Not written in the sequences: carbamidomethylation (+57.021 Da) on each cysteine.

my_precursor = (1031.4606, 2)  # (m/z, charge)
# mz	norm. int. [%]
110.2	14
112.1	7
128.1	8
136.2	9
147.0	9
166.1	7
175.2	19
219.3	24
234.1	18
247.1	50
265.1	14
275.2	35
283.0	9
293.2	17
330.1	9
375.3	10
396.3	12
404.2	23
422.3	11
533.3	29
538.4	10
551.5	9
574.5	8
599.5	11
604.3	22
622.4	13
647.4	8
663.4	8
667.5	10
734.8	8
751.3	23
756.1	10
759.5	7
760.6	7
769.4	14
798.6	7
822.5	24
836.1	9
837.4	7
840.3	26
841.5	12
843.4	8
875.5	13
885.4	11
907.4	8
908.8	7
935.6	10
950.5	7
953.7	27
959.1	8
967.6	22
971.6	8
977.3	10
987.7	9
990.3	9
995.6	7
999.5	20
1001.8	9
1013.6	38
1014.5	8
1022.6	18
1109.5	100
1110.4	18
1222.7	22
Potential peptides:
  [Acetyl]-LHEEAM[Oxidation]ALPSEEEYAER (80%)
Assignments:
- 175.2: y1
- 375.3: y3
- 538.4: y4
- 667.5: y5
- 1109.5: y9
- 1222.7: y10
- 647.4: y11^2
- 885.4: y15^2
- 293.2: b2
- 422.3: b3
- 622.4: b5
- 769.4: b6
- 840.3: b7
- 953.7: b8
- 907.4: y7-H2O
- 995.6: y8-NH3
- 275.2: b2-H2O
- 404.2: b3-H2O
- 533.3: b4-H2O
- 604.3: b5-H2O
- 751.3: b6-H2O
- 822.5: b7-H2O
- 128.1: a1
- 110.2: immonium H
- 136.2: immonium Y
- 841.5: b7 13C
- 1110.4: y9 13C

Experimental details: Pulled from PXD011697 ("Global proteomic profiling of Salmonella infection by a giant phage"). The sample is from Salmonella phage SPN3US. Sample details: material: cells; medium: M9CA medium with glucose. Enzymatic digestion was performed using trypsin. Mass spectrometer: Orbitrap Fusion Lumos. Fragment m/z values are accurate only to about 0.5.